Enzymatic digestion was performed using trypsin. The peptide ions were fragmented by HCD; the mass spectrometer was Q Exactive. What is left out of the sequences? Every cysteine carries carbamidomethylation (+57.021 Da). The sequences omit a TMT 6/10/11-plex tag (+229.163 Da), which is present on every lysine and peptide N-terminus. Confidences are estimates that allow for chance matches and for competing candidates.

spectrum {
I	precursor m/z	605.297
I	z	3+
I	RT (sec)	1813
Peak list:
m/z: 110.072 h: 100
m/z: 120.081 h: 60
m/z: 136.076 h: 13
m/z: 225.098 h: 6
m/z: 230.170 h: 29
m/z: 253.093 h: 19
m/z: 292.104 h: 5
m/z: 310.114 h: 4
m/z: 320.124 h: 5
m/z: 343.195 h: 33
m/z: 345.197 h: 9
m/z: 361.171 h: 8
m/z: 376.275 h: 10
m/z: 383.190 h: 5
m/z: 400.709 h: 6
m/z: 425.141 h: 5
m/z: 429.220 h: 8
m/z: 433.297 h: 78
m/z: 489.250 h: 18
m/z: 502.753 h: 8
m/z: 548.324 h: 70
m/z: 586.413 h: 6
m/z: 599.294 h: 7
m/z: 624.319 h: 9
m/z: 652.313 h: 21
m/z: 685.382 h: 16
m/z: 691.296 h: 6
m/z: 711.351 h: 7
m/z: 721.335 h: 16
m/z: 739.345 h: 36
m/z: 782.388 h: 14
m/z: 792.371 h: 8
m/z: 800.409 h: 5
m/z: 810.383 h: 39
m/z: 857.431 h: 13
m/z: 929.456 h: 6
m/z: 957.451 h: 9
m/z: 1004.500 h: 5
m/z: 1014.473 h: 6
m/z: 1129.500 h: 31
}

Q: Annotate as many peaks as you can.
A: [(110.072, "immonium H"), (433.297, "y2+"), (548.324, "y3+"), (120.081, "immonium F"), (810.383, "b6+"), (739.345, "b5+"), (343.195, "y4++"), (1129.500, "b9+"), (230.170, "whole tag"), (652.313, "b4+"), (253.093, "internal-DH"), (489.250, "b3+"), (685.382, "y4+"), (721.335, "b5-H2O+"), (782.388, "a6+"), (136.076, "immonium Y"), (857.431, "y6+"), (376.275, "y1+"), (957.451, "b7+"), (345.197, "b1+"), (624.319, "a4+"), (792.371, "b6-H2O+"), (502.753, "y7++"), (429.220, "y6++"), (711.351, "a5+"), (599.294, "precursor-H2O+++"), (400.709, "y5++"), (225.098, "internal-DH-CO"), (1014.473, "b8+"), (929.456, "a7+"), (691.296, "b11++"), (800.409, "y5+"), (1004.500, "y7+"), (320.124, "internal-FGD"), (425.141, "internal-GDHD"), (310.114, "internal-GDH")]

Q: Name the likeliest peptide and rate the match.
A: DGSYSAFGDHDGK
Assignment confidence: 99%
Competing matches: none close

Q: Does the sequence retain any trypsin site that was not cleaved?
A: No.

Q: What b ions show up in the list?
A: b1, b3, b4, b5, b6, b7, b8, b9 and b11.

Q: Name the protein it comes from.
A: C3 and PZP-like, alpha-2-macroglobulin domain containing 8 (Mug6, A0A8I6AG69), residues 1026 to 1038.

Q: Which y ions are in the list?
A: y1, y2, y3, y4, y5, y6 and y7.